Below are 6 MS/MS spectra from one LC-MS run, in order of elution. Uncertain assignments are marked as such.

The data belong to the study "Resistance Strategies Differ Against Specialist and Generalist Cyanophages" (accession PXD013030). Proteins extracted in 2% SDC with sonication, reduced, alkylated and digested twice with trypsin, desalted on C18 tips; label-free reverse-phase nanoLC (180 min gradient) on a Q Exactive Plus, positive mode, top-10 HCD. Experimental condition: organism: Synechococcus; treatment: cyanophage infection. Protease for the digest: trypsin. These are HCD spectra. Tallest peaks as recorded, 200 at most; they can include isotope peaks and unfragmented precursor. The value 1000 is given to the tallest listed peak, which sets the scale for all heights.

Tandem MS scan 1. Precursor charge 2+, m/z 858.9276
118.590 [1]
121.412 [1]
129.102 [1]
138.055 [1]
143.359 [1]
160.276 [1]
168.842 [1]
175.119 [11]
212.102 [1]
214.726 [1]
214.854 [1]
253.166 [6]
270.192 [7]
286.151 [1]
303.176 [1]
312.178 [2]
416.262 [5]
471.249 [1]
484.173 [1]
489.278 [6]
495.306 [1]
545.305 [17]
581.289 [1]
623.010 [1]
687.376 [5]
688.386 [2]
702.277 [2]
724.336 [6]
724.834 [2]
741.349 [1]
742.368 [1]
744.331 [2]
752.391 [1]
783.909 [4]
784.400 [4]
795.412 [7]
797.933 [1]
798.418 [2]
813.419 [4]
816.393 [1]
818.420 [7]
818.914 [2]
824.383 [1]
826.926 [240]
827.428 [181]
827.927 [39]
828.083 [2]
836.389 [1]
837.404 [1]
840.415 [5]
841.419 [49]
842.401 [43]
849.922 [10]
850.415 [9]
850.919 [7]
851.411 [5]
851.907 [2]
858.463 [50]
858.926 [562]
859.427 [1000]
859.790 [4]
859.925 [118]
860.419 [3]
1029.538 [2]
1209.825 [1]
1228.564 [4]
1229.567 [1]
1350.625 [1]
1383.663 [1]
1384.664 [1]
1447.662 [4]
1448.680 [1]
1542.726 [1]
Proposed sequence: LRPQQGQGSM(+15.99)ESVQR (prob. 60%); alternatively another sequence or form (prob. 40%)
Neutral mass: 1715.841 Da
Labelled peaks: y1 = 175.119 | y2 = 303.176 | y4 = 489.278 | y12 = 1350.625 | y13 = 1447.662 | y13 2+ = 724.336 | b2 = 270.192 | b4 = 495.306 | b11 = 1228.564 | b14 = 1542.726 | y2-NH3 = 286.151 | y13-CH4SO = 1383.663 | b2-NH3 = 253.166 | precursor-CH4SO 2+ = 826.926 | precursor-H2O 2+ = 849.922 | precursor 2+ = 858.926 | y13 2+ isotope = 724.834 | precursor-CH4SO 2+ isotope = 827.428 | precursor-CH4SO 2+ 2nd isotope = 827.927 | precursor 2+ isotope = 859.427 | precursor 2+ 2nd isotope = 859.925 | precursor 2+ 3rd isotope = 860.419 | b11 isotope = 1229.567 | y13-CH4SO isotope = 1384.664

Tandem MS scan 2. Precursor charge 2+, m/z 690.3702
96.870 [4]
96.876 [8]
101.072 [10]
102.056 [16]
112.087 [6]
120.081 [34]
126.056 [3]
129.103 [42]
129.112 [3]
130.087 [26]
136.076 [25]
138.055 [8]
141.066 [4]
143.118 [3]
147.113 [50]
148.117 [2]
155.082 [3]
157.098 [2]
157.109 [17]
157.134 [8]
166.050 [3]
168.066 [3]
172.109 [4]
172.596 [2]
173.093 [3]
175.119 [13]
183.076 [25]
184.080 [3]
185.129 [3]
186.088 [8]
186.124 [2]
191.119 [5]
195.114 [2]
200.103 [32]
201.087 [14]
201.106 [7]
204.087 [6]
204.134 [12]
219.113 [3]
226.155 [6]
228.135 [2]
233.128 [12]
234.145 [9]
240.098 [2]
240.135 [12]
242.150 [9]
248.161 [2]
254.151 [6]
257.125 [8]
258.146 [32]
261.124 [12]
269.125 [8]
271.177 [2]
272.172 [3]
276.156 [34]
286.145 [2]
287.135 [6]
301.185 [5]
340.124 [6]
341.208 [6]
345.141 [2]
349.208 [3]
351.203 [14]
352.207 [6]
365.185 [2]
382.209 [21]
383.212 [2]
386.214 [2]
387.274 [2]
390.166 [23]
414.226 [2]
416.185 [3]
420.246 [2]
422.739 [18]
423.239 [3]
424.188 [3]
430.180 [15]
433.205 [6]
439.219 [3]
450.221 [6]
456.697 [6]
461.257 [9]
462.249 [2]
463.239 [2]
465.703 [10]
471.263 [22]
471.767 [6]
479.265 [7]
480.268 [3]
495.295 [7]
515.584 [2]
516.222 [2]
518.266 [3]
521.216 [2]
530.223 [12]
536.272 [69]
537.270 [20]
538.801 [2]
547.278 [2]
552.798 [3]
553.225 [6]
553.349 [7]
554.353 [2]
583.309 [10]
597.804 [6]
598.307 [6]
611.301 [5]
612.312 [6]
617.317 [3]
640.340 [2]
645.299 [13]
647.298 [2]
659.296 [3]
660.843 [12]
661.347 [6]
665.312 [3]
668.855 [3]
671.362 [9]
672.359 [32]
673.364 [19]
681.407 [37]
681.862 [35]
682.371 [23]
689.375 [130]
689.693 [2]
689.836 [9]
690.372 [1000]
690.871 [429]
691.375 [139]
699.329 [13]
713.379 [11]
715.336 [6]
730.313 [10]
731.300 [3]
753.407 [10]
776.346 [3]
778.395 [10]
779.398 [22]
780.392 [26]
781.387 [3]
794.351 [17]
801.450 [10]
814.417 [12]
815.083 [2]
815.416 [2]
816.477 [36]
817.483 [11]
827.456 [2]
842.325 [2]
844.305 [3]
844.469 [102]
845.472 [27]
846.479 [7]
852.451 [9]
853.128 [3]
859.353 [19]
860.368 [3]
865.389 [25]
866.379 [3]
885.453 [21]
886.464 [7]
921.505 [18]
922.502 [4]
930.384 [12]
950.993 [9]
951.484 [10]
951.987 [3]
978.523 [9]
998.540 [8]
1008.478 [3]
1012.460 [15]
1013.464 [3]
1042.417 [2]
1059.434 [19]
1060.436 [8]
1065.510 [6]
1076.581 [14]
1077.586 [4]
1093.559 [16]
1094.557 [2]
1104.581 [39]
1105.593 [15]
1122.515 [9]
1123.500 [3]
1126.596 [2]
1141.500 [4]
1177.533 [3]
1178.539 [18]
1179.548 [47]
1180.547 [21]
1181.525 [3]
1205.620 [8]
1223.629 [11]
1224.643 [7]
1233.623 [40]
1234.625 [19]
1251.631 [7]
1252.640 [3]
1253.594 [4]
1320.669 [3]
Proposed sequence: RPVTVQYPYEK (prob. 99%)
Calculated monoisotopic mass: 1378.7245 Da; Neutral mass: 1378.726 Da; Residues whose order the peaks leave open: V3-V5
Labelled peaks: y1 = 147.113 | y2 = 276.156 | y3 = 439.219 | y4 = 536.272 | y5 = 699.329 | y9 = 1126.596 | y10 = 1223.629 | y10 2+ = 612.312 | b5 = 553.349 | b6 = 681.407 | b6 2+ = 341.208 | b7 = 844.469 | b7 2+ = 422.739 | b8 2+ = 471.263 | b9 = 1104.581 | b9 2+ = 552.798 | b10 = 1233.623 | b10 2+ = 617.317 | y1-H2O = 129.103 | y1-NH3 = 130.087 | y2-H2O = 258.146 | y4-H2O = 518.266 | y10-H2O = 1205.620 | b7-NH3 = 827.456 | b7-NH3 2+ = 414.226 | a1 = 129.112 | a7 = 816.477 | precursor-NH3 2+ = 681.862 | precursor 2+ = 690.372 | internal PYE = 390.166 | internal YPY = 424.188 | imm Q = 101.072 | imm E = 102.056 | imm R-NH3 = 112.087 | imm Y = 136.076 | y1 isotope = 148.117 | b7 2+ isotope = 423.239 | b8 2+ isotope = 471.767 | b5 isotope = 554.353 | precursor 2+ isotope = 690.871 | precursor 2+ 2nd isotope = 691.375 | a7 isotope = 817.483 | b7 isotope = 845.472 | b7 2nd isotope = 846.479 | b9 isotope = 1105.593 | b10 isotope = 1234.625
Looks chimeric with: AQGGGGGNPAMQFGK (2+), giving b2 = 200.103 | y2 = 204.134 | b3 = 257.125 | y3 = 351.203 | y4 = 479.265 | y7 = 778.395

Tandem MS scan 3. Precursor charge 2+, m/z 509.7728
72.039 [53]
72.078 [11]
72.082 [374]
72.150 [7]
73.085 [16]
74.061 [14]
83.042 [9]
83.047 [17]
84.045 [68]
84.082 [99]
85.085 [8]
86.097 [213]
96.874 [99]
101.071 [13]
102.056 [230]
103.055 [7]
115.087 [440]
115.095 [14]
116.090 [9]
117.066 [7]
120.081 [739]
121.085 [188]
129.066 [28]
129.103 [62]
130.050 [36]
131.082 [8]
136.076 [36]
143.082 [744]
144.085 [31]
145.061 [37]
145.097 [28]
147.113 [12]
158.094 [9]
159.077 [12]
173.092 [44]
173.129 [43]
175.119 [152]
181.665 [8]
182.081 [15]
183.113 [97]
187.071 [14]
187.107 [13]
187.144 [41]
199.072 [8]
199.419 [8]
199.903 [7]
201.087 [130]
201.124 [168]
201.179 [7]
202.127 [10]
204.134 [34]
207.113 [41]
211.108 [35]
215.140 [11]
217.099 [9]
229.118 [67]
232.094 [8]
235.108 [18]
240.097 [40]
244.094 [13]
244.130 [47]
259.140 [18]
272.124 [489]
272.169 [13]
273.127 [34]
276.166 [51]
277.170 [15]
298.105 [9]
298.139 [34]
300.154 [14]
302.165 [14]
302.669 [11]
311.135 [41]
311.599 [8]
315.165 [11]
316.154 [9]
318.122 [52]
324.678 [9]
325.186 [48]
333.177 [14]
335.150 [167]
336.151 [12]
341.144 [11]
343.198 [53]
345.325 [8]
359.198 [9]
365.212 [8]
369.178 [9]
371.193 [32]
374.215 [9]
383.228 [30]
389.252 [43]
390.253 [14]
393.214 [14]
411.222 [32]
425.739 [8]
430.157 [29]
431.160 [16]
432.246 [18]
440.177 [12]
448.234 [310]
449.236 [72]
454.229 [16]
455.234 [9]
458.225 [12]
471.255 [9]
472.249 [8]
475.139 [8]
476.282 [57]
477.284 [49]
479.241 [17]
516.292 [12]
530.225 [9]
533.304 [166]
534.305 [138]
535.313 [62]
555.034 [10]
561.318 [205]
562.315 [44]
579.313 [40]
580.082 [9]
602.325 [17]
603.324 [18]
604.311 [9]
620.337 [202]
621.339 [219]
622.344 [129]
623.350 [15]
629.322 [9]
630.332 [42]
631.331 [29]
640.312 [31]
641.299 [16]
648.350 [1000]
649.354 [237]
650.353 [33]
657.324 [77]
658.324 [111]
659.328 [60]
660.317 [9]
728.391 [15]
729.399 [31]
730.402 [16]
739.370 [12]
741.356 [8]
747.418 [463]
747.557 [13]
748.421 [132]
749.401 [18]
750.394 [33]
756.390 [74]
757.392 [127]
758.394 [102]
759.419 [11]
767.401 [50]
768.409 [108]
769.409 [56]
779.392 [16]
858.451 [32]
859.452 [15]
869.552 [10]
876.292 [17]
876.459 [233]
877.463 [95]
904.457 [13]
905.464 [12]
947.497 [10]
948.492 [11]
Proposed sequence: AAEVSLIC(+57.02)R (prob. 99%)
Calculated monoisotopic mass: 1017.5277 Da; Neutral mass: 1017.531 Da; Residues whose order the peaks leave open: none
Labelled peaks: y1 = 175.119 | y2 = 335.150 | y3 = 448.234 | y4 = 561.318 | y5 = 648.350 | y5 2+ = 324.678 | y6 = 747.418 | y6 2+ = 374.215 | y7 = 876.459 | y8 = 947.497 | b2 = 143.082 | b3 = 272.124 | b4 = 371.193 | b5 = 458.225 | y1-NH3 = 158.094 | y2-NH3 = 318.122 | y6-H2O 2+ = 365.212 | y7-H2O = 858.451 | a2 = 115.087 | a3 = 244.130 | a4 = 343.198 | internal AE-CO = 173.092 | internal SL-CO = 173.129 | internal SL-H2O = 183.113 | internal VS = 187.107 | internal AE = 201.087 | internal SL = 201.124 | internal EV-H2O = 211.108 | internal EV = 229.118 | internal AEV = 300.154 | imm V = 72.082 | imm E-H2O = 84.045 | imm L/I = 86.097 | imm E = 102.056 | imm V isotope = 73.085 | a2 isotope = 116.090 | b2 isotope = 144.085 | internal SL isotope = 202.127 | b3 isotope = 273.127 | y2 isotope = 336.151 | y3 isotope = 449.236 | y5 isotope = 649.354 | y5 2nd isotope = 650.353 | y6 isotope = 748.421 | y7-H2O isotope = 859.452 | y7 isotope = 877.463
Looks chimeric with: KVNEGEVFSGSITR (3+), giving y2 = 276.166 | y3 = 389.252 | b4 = 471.255 | y4 = 476.282 | y5 = 533.304 | y6 = 620.337 | b6 = 657.324 | b7 = 756.390 | y7 = 767.401

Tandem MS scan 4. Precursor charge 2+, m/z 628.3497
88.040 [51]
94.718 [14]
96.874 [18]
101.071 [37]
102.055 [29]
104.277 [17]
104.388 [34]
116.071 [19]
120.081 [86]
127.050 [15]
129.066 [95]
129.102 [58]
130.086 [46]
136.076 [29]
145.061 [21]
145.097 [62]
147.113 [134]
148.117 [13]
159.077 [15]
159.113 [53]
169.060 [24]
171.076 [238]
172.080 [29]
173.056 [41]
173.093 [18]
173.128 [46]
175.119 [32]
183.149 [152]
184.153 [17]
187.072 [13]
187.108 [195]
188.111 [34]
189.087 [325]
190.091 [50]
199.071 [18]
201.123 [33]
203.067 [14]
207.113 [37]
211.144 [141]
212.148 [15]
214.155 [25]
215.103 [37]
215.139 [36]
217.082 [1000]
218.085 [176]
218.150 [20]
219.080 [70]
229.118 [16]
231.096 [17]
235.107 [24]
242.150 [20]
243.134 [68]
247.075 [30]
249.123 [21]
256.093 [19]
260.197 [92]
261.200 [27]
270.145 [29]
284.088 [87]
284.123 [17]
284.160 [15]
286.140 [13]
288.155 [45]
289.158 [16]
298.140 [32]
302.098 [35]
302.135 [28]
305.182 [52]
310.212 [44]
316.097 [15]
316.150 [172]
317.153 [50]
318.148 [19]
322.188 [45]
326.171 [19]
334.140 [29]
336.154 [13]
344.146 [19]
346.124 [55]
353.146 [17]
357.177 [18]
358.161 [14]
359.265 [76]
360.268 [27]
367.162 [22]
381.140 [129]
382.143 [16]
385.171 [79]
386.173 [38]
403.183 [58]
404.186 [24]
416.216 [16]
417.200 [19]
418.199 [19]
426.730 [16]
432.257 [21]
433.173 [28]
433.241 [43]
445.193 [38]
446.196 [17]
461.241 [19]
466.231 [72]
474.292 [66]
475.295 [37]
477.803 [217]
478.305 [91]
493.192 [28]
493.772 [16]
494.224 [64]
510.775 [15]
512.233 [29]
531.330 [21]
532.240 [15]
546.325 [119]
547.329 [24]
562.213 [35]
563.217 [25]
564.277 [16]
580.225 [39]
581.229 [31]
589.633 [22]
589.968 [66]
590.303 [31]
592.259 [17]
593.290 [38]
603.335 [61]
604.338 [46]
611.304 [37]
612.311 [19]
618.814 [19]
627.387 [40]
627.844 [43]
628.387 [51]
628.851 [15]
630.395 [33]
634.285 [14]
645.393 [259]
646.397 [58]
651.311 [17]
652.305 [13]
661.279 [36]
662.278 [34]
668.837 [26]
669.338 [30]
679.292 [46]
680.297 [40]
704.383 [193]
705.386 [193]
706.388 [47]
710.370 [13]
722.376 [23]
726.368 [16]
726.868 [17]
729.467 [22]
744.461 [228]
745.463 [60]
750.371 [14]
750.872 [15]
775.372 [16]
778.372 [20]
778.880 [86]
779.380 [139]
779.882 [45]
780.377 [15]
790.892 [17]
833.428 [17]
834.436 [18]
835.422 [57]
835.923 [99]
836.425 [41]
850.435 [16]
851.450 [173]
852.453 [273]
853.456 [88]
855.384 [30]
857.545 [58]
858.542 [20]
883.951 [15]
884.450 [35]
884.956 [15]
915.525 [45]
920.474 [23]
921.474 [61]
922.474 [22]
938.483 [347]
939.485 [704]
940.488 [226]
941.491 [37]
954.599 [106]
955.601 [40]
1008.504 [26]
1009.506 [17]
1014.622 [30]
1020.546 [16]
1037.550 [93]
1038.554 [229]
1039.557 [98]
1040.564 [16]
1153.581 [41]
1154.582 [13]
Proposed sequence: EGDPLVVLQSAK (prob. 99%)
Calculated monoisotopic mass: 1254.6820 Da; Neutral mass: 1254.685 Da; Residues whose order the peaks leave open: E1-G2
Labelled peaks: y1 = 147.113 | y2 = 218.150 | y3 = 305.182 | y4 = 433.241 | y5 = 546.325 | y6 = 645.393 | y7 = 744.461 | y8 = 857.545 | y9 = 954.599 | y9 2+ = 477.803 | b2 = 187.072 | b3 = 302.098 | b5 = 512.233 | b6 = 611.304 | b7 = 710.370 | b10 = 1038.554 | y1-H2O = 129.102 | y1-NH3 = 130.086 | y2-NH3 = 201.123 | y3-NH3 = 288.155 | y4-NH3 = 416.216 | b2-H2O = 169.060 | b3-H2O = 284.088 | b4-H2O = 381.140 | b5-H2O = 494.224 | b6-H2O = 593.290 | a1 = 102.055 | a2 = 159.077 | internal PLV = 310.212 | internal DPL = 326.171 | imm D = 88.040 | imm Q = 101.071 | y1 isotope = 148.117 | y3-NH3 isotope = 289.158 | b4-H2O isotope = 382.143 | y9 2+ isotope = 478.305 | y5 isotope = 547.329 | b6 isotope = 612.311 | y6 isotope = 646.397 | y7 isotope = 745.463 | y8 isotope = 858.542 | y9 isotope = 955.601 | b10 isotope = 1039.557 | b10 2nd isotope = 1040.564
Looks chimeric with: TDVSFTEDVLK (2+), giving b2 = 217.082 | y2 = 260.197 | b3 = 316.150 | y3 = 359.265 | b4 = 403.183 | y4 = 474.292 | y5 = 603.335 | y6 = 704.383 | y7 = 851.450 | y8 = 938.483 | y9 = 1037.550

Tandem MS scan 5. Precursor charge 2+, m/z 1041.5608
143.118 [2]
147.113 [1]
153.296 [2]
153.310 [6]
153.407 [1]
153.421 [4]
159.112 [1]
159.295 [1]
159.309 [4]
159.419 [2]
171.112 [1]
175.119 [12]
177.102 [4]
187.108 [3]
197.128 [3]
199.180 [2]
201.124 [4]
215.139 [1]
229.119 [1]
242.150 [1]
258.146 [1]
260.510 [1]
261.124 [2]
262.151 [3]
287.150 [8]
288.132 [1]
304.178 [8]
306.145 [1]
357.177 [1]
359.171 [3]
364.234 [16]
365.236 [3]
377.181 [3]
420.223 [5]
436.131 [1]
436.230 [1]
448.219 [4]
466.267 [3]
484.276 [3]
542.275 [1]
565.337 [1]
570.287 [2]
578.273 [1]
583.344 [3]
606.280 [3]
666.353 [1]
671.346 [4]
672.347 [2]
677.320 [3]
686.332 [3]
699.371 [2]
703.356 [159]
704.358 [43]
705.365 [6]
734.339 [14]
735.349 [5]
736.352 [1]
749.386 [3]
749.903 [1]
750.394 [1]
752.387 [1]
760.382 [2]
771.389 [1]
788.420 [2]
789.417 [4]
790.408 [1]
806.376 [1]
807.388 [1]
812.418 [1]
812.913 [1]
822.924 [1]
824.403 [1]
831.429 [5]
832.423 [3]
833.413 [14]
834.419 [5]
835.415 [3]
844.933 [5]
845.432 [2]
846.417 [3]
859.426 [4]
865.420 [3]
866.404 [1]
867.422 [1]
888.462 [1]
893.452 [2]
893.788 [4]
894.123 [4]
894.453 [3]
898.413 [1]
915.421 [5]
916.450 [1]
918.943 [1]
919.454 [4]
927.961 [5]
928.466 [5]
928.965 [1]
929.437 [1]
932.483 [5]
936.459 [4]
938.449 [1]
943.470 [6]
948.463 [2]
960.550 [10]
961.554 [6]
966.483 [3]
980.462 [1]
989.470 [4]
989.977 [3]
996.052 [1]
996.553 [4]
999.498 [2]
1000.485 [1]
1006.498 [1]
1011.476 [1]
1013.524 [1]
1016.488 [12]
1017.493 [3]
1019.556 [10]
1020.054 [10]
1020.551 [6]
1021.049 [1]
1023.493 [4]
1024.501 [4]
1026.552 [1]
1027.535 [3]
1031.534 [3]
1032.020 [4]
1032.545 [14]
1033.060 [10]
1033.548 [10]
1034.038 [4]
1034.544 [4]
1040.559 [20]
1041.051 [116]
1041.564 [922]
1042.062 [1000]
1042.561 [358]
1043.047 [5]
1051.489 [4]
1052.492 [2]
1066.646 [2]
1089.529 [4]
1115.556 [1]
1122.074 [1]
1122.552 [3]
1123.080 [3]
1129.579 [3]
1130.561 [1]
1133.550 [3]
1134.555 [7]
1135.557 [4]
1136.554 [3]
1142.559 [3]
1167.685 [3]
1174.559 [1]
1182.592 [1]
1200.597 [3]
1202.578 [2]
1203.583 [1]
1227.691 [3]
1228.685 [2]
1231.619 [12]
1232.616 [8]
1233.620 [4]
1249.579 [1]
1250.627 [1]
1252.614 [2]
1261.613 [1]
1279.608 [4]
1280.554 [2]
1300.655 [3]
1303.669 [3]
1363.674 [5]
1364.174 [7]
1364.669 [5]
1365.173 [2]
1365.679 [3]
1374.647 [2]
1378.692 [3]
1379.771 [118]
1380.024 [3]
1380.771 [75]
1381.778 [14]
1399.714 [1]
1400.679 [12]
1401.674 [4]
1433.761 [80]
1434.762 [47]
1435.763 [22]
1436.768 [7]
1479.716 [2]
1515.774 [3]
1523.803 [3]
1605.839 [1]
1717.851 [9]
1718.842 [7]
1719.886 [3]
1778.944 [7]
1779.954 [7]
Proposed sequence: FRPASPILAITPDPTVAC(+57.02)R (prob. 90%)
Calculated monoisotopic mass: 2081.1092 Da; Neutral mass: 2081.107 Da; Residues whose order the peaks leave open: F1-R2, P3-S5, P6-L8, P12-D13, P14-C18
Labelled peaks: y1 = 175.119 | y6 = 703.356 | y8 = 915.421 | y9 = 1016.488 | y10 = 1129.579 | y11 = 1200.597 | y14 = 1523.803 | y17 = 1778.944 | b2 = 304.178 | b10 = 1066.646 | b11 = 1167.685 | b13 = 1379.771 | y6-NH3 = 686.332 | y8-NH3 = 898.413 | y11-H2O = 1182.592 | b2-NH3 = 287.150 | b5-NH3 = 542.275 | precursor-H2O 2+ = 1032.545 | precursor-NH3 2+ = 1033.060 | precursor 2+ = 1041.564 | internal VA-CO = 143.118 | internal VA = 171.112 | internal IT-H2O = 197.128 | internal TV = 201.124 | internal IT = 215.139 | internal PASPI = 466.267 | y6 isotope = 704.358 | y6 2nd isotope = 705.365 | y9 isotope = 1017.493 | precursor 2+ isotope = 1042.062 | precursor 2+ 2nd isotope = 1042.561 | b13 isotope = 1380.771 | b13 2nd isotope = 1381.778 | y17 isotope = 1779.954

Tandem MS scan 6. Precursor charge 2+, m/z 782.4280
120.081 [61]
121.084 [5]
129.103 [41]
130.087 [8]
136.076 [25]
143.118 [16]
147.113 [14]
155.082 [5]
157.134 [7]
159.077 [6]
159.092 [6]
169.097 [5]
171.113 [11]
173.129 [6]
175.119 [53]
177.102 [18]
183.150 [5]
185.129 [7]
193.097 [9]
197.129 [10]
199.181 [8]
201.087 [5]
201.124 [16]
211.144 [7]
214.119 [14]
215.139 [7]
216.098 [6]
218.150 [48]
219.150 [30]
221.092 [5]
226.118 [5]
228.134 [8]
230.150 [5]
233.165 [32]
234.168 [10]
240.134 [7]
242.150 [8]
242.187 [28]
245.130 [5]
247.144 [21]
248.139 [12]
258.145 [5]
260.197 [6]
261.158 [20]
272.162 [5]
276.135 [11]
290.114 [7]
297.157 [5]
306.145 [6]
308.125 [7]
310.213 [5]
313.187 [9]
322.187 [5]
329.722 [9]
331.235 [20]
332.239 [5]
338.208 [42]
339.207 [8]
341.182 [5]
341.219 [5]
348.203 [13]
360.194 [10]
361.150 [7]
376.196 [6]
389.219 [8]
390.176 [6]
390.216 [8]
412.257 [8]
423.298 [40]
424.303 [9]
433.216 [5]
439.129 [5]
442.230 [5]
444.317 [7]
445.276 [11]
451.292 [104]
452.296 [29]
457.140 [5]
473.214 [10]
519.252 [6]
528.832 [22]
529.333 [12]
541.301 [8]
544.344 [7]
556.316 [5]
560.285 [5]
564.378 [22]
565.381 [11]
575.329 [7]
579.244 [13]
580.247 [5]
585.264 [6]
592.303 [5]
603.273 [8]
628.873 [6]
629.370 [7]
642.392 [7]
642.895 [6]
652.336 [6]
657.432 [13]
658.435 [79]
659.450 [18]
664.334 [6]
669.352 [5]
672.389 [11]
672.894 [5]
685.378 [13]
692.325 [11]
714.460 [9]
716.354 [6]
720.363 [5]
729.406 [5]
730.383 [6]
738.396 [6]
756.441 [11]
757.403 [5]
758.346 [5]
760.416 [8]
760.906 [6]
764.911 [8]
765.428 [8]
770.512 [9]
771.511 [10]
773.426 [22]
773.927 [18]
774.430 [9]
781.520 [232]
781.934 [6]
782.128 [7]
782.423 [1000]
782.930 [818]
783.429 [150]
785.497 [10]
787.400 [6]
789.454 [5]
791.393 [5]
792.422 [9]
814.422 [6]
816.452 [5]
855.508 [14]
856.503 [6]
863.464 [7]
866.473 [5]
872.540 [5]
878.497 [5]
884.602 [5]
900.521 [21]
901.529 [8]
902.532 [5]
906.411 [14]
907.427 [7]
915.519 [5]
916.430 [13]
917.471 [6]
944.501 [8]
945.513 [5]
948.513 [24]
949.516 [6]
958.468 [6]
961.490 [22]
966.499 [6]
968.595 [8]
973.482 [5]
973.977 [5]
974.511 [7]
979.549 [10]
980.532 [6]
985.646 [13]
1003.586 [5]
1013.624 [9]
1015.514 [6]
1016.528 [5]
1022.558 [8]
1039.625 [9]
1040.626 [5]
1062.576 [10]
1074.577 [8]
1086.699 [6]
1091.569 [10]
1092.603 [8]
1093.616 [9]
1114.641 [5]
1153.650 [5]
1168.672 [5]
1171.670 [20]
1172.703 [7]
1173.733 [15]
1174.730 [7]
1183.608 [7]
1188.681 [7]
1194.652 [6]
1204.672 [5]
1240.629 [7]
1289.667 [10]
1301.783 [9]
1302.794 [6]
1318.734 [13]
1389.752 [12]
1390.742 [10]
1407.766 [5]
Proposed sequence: GYSAEAIVDTILRR (prob. 99%)
Calculated monoisotopic mass: 1562.8417 Da; Neutral mass: 1562.841 Da; Residues whose order the peaks leave open: G1-Y2, A4-E5, T10-R13
Labelled peaks: y1 = 175.119 | y5 = 658.435 | y7 = 872.540 | y9 2+ = 528.832 | y11 2+ = 628.873 | y12 2+ = 672.389 | b2 = 221.092 | b3 = 308.125 | b6 = 579.244 | b7 = 692.325 | b8 = 791.393 | b9 = 906.411 | b13 = 1389.752 | y6-NH3 = 756.441 | y7-NH3 = 855.508 | y8-NH3 = 968.595 | y9-NH3 = 1039.625 | y10-NH3 = 1168.672 | b3-H2O = 290.114 | b4-H2O = 361.150 | a2 = 193.097 | a7 = 664.334 | precursor-H2O 2+ = 773.426 | imm Y = 136.076 | y9 2+ isotope = 529.333 | b6 isotope = 580.247 | y11 2+ isotope = 629.370 | y12 2+ isotope = 672.894 | precursor-H2O 2+ isotope = 773.927 | precursor-H2O 2+ 2nd isotope = 774.430 | y9-NH3 isotope = 1040.626